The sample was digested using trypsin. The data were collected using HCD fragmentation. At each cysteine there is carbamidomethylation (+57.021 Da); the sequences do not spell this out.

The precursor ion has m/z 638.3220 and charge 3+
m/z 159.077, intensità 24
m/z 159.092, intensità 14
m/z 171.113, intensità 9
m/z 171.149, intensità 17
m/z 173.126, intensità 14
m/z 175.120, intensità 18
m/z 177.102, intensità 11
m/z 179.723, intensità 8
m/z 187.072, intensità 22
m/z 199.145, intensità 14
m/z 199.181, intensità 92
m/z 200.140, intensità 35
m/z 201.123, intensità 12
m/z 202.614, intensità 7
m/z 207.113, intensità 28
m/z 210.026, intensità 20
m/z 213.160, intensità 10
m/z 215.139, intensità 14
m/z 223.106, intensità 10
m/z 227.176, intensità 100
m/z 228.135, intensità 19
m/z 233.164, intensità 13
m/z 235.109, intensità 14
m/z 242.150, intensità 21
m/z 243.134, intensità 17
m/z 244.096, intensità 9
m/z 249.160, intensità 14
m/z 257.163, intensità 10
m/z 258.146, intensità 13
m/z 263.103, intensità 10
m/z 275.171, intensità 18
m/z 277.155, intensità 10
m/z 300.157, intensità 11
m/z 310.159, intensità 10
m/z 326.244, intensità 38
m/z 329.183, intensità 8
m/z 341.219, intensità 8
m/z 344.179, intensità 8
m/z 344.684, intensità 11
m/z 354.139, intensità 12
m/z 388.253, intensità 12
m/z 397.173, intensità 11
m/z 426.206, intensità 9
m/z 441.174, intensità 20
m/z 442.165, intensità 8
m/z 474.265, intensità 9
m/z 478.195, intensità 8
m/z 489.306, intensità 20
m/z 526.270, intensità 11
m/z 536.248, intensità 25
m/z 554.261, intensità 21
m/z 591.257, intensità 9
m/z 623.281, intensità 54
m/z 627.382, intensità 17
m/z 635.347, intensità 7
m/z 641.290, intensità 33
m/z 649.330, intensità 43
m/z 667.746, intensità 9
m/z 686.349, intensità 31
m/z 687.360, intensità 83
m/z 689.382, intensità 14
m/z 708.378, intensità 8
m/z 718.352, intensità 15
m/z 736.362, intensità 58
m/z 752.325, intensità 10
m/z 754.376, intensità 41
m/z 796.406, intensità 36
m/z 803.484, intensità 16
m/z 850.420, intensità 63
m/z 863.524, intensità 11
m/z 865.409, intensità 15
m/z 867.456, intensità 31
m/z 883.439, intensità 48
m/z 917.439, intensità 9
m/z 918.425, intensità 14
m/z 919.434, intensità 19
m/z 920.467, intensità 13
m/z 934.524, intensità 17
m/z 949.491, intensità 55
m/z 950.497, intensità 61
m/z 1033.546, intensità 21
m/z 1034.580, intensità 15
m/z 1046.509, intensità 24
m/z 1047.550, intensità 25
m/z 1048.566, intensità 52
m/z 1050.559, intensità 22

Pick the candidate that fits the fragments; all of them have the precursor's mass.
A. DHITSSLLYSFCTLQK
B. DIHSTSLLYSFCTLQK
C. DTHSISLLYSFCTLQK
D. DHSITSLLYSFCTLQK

C
Matches among the b and y ions: 11 for A, 11 for B, 13 for C and 11 for D.

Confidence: very strong
Interpreted peaks:
* 275.171 = y2
* 388.253 = y3
* 489.306 = y4
* 649.330 = y5
* 796.406 = y6
* 883.439 = y7
* 1046.509 = y8
* 354.139 = b3
* 441.174 = b4
* 554.261 = b5
* 641.290 = b6
* 754.376 = b7
* 867.456 = b8
* 257.163 = y2-18
* 258.146 = y2-17
* 865.409 = y7-18
* 536.248 = b5-18
* 623.281 = b6-18
* 736.362 = b7-18